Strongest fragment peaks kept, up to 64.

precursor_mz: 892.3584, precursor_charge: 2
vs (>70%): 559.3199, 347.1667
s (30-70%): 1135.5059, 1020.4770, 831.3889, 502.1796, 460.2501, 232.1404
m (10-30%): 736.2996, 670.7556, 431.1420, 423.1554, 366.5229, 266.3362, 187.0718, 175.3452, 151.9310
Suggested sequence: DAEDAM(ox)DAM(ox)DGAVLDGR
Chance of being right: 0.99
Other contenders: n/a
Calculated monoisotopic mass: 1782.7036 Da
Precursor mass error: -0.8 ppm
Bonds covered: 9 of 16
Protein: Serine/arginine-rich splicing factor 2 (Srsf2, Q62093)
Observed mass: 1782.702 Da
Order not shown by the fragments: D1-A2, E3-D4, A8-A12, G16-R17
What each peak is: b2+ 187.0718, y2+ 232.1404, y3+ 347.1667, b4+ 431.1420, y4+ 460.2501, b5+ 502.1796, y5+ 559.3199, y10+ 1020.4770, y11+ 1135.5059

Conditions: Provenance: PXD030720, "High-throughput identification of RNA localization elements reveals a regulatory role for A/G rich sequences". The analysed material came from Mus musculus. Protease: trypsin. Note that the instrument was Q Exactive HF. Fragment peaks have been charge-reduced to 1+ wherever their charge could be determined.